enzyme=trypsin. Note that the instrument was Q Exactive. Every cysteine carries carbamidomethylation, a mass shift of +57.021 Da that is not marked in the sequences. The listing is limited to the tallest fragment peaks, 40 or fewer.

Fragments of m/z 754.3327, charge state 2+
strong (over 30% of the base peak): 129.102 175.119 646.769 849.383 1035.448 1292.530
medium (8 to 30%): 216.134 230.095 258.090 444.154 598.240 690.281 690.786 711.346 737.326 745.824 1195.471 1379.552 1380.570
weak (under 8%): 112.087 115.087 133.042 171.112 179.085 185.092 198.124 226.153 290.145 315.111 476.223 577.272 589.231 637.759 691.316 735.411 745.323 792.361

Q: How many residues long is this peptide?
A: 13 residues in total.

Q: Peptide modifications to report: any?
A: No.

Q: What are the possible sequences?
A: KSPCGEGTNTWDR - almost certain

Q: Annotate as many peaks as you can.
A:
- y1, 175.119
- y2, 290.145
- y3, 476.223
- y4, 577.272
- y5, 691.316
- y6, 792.361
- y7, 849.383
- y9, 1035.448
- y10, 1195.471
- y10++, 598.240
- y11, 1292.530
- y11++, 646.769
- y12, 1379.552
- y12++, 690.281
- b2, 216.134
- y10-H2O++, 589.231
- y11-H2O++, 637.759
- b2-H2O, 198.124
- precursor-H2O++, 745.323
- precursor-NH3++, 745.824
- int SP, 185.092
- int PC-CO, 230.095
- int PC, 258.090
- int PCG, 315.111
- int PCGE, 444.154
- imm R-NH3, 112.087
- imm C(cam), 133.042
- y12++ M+1, 690.786

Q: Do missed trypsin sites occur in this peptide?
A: 1 in total, after K1.

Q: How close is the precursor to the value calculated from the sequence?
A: m/z calculated: 754.3333. Resulting error: -0.9 ppm.

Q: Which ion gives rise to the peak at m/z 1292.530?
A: It is y11 at m/z 1292.530: the last 11 residues (PCGEGTNTWDR), charge 1+.

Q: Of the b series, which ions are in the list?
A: b2.